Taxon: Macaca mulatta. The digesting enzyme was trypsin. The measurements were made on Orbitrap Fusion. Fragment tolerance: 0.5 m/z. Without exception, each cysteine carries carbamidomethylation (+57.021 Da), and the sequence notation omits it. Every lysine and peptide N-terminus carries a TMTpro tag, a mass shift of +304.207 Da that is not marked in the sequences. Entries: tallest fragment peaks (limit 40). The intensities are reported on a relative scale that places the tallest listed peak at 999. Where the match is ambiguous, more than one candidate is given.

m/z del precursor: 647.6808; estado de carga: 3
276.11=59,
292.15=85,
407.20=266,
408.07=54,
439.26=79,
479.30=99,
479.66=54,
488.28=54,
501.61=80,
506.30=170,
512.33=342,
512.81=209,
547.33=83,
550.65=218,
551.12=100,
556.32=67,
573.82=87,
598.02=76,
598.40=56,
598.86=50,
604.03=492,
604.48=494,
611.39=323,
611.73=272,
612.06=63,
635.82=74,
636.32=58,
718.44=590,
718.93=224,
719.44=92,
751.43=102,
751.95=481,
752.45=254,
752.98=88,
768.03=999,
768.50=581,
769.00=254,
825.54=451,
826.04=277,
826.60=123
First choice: NQPTEEKVDCI
Probability correct: 0.95
Chemical formula: C70[13C]14H139N17[15N]4O28S
Theoretical neutral mass: 1940.0170 Da
Mass error: +1.8 ppm
Cleavages seen: 4 of 10
Observed mass: 1940.021 Da
Order not fixed by the main ion series: N1-Q2, P3-K7, C10-I11
Fragment annotation:
276.11=59 ?,
292.15=85 y2,
407.20=266 y3,
408.07=54 y3 M+1,
439.26=79 ?,
479.30=99 ?,
479.66=54 ?,
488.28=54 y4-H2O,
501.61=80 ?,
506.30=170 y4,
512.33=342 ?,
512.81=209 ?,
547.33=83 b2,
550.65=218 ?,
551.12=100 ?,
556.32=67 ?,
573.82=87 ?,
598.02=76 ?,
598.40=56 ?,
598.86=50 ?,
604.03=492 ?,
604.48=494 ?,
611.39=323 ?,
611.73=272 ?,
612.06=63 ?,
635.82=74 ?,
636.32=58 ?,
718.44=590 b7++,
718.93=224 ?,
719.44=92 ?,
751.43=102 ?,
751.95=481 ?,
752.45=254 ?,
752.98=88 ?,
768.03=999 b8++,
768.50=581 ?,
769.00=254 ?,
825.54=451 b9++,
826.04=277 ?,
826.60=123 ?